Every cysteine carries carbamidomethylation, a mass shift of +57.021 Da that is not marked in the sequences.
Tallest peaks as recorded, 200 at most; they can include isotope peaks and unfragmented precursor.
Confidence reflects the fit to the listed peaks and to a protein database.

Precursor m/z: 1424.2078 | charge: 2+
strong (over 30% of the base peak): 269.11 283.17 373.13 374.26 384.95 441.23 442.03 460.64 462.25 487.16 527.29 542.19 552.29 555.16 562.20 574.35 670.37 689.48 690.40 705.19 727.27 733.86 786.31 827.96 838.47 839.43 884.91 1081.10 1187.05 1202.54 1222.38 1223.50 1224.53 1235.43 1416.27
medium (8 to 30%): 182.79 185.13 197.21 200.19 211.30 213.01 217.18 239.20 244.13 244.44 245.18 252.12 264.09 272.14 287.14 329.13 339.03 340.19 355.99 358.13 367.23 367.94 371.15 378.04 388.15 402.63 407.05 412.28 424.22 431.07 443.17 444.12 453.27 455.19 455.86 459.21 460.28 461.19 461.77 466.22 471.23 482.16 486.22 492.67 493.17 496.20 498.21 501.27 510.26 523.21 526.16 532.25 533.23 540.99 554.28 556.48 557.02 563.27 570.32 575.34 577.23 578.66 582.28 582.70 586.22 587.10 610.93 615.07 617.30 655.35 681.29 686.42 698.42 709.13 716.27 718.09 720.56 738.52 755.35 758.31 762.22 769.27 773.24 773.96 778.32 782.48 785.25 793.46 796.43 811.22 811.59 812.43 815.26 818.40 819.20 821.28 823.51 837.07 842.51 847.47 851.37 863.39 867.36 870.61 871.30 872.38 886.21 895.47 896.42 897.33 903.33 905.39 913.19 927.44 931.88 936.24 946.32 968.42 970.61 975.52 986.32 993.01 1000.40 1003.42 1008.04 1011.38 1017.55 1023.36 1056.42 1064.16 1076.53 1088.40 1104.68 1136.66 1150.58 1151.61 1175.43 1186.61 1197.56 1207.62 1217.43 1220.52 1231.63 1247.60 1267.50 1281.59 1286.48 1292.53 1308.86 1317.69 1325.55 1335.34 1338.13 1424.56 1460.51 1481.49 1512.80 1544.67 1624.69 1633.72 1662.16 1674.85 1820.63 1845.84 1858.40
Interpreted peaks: 461.19 y5, 574.35 y6, 689.48 y7, 818.40 y8, 1003.42 y10, 1150.58 y11, 1674.85 y16, 244.13 b2, 373.13 b3, 460.28 b4, 442.03 b4-H2O, 670.37 b6-H2O, 443.17 b4-H2O iso1, 575.34 y6 iso1
Peptide matches:
- WGESVEEDLKPNSLLFNAEDISGGIK 0.90
Calculated mass: 2846.3974 Da; Cleavages seen: 10 of 25; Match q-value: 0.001; From protein: Peptidase-like (Tery_1891, Q114C7); Position in protein: 37-62; Measured neutral mass: 2846.401 Da; Residues the ladder does not order: W1-G2, V5-K10, P11-L15, N17-A18, S22-K26

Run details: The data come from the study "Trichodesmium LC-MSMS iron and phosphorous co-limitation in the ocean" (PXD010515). Derived from Trichodesmium erythraeum IMS101. Sample details: strain: IMS101. The sample was digested using trypsin. Instrument for these spectra: Orbitrap Fusion. The fragment scans are low resolution (about ±0.5 m/z).